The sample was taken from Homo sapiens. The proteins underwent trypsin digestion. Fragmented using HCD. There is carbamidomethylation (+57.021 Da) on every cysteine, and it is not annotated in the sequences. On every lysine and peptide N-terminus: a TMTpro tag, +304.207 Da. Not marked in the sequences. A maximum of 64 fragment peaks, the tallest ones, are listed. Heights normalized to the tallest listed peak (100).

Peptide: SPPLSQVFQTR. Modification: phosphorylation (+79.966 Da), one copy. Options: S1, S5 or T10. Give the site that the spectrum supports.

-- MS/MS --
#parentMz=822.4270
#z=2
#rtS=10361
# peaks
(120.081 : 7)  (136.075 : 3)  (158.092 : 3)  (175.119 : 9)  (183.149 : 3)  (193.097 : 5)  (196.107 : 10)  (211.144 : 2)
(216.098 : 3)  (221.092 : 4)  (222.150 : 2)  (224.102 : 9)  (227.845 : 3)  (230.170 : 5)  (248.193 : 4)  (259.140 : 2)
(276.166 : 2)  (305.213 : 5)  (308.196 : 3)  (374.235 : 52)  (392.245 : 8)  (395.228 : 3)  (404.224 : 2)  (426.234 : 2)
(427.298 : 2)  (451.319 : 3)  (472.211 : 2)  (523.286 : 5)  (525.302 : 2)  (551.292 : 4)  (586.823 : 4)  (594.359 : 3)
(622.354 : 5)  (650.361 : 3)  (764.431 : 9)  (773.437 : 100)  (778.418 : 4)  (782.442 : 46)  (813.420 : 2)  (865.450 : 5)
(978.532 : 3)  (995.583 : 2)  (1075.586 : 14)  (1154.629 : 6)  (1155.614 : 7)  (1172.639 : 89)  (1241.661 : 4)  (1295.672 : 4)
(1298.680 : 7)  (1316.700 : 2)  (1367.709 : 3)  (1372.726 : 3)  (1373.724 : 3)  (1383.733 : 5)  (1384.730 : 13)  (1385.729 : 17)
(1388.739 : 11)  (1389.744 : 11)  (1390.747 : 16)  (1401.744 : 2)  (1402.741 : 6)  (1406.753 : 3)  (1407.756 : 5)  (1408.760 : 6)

The modification lies on S1, hence S(ph)PPLSQVFQTR. The assignment to S1 agrees with y7 at 865.450, y9 at 1075.586 and y10 at 1172.639, while the assignment to S5 does not. Ion evidence (y7 at 865.450, y9 at 1075.586 and y10 at 1172.639) fits S1, not T10.

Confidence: almost certain, 99%
Peak labels: y1 = 175.119 | y2 = 276.166 | y3 = 404.224 | y4 = 551.292 | y5 = 650.361 | y6 = 778.418 | y7 = 865.450 | y8 = 978.532 | y9 = 1075.586 | y10 = 1172.639 | y10 2+ = 586.823 | b1 = 472.211 | y1-NH3 = 158.092 | y2-NH3 = 259.140 | y10-H2O = 1154.629 | y10-NH3 = 1155.614 | b7-H3PO4 = 995.583 | p-H3PO4 2+ = 773.437 | p-H2O 2+ = 813.420 | internal PL-CO = 183.149 | internal PL = 211.144 | internal SQ = 216.098 | internal PPL = 308.196 | internal PPLS = 395.228 | internal PLSQ = 426.234 | internal PPLSQ = 523.286 | internal PLSQV = 525.302 | internal PPLSQV = 622.354 | Imm-F = 120.081 | tag ion = 305.213